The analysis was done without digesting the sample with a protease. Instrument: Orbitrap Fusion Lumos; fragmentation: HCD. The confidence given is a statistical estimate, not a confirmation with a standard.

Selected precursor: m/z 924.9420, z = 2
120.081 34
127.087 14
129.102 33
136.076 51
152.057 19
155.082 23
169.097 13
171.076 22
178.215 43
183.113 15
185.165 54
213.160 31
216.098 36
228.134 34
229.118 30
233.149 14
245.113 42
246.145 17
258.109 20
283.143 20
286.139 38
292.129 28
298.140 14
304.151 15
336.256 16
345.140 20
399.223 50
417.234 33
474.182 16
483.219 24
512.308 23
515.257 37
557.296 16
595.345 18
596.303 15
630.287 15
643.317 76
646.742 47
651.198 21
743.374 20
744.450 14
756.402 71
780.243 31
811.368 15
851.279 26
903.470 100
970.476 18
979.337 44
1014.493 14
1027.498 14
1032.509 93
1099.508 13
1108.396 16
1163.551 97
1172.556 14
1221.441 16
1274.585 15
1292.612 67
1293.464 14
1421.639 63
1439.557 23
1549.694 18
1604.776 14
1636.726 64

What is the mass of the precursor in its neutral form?
Using (m/z − 1.00728) × 2, the mass is 1847.869 Da.

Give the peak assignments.
y2 245.113
y5 515.257
y6 643.317
y7 756.402
y8 903.470
y9 1032.509
y10 1163.551
y12 1421.639
y13 1549.694
y14 1636.726
b2 213.160
b5 557.296
b14 1604.776
y9-H2O 1014.493
y11-H2O 1274.585
a2 185.165
internal GP-CO 127.087
internal GP 155.082
internal SQ 216.098
internal QE 258.109
internal SQE 345.140
internal SQEE 474.182
imm. F 120.081

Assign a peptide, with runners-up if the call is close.
LVSQEEMEFIQRGGPE [0.99]

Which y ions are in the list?
y2, y5, y6, y7, y8, y9, y10, y12, y13 and y14.